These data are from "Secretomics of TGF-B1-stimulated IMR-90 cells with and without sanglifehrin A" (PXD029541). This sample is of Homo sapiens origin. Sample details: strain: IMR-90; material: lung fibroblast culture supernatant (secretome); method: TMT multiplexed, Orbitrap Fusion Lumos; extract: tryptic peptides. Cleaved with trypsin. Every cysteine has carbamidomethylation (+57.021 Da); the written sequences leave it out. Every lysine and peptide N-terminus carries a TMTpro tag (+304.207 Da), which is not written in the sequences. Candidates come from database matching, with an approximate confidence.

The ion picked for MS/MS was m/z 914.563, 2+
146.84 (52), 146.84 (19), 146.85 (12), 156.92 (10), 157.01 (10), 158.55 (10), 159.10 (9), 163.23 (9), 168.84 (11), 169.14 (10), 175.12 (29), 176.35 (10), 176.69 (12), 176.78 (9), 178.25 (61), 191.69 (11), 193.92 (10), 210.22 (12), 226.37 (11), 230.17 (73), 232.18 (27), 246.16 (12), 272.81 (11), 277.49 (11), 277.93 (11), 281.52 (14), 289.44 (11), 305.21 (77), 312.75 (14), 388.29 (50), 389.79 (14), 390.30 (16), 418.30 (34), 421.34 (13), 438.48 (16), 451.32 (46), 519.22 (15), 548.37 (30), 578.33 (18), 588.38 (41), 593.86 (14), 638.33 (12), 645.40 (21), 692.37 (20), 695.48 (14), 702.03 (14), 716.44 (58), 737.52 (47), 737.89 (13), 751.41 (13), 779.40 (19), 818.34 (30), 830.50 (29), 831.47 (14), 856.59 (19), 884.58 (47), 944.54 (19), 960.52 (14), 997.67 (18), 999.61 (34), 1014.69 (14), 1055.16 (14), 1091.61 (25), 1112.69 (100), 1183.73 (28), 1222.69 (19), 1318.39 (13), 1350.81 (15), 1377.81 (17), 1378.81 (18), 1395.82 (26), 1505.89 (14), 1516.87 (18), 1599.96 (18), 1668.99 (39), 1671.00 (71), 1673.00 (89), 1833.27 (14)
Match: KFLDAGHK (prob. 99%)
Chemical formula: C66[13C]21H141N15[15N]6O20
Explained intensity: 31%
Cleavages seen: 7 of 7
Observed mass: 1827.111 Da
Ions assigned: 305.21 [cleaved tag] | 451.32 [y1+] | 588.38 [y2+] | 645.40 [y3+] | 716.44 [y4+] | 737.52 [b1+] | 831.47 [y5+] | 856.59 [a2+] | 884.58 [b2+] | 944.54 [y6+] | 997.67 [b3+] | 1091.61 [y7+] | 1112.69 [b4+] | 1183.73 [b5+] | 1377.81 [b7+] | 1378.81 [b7+ isotope]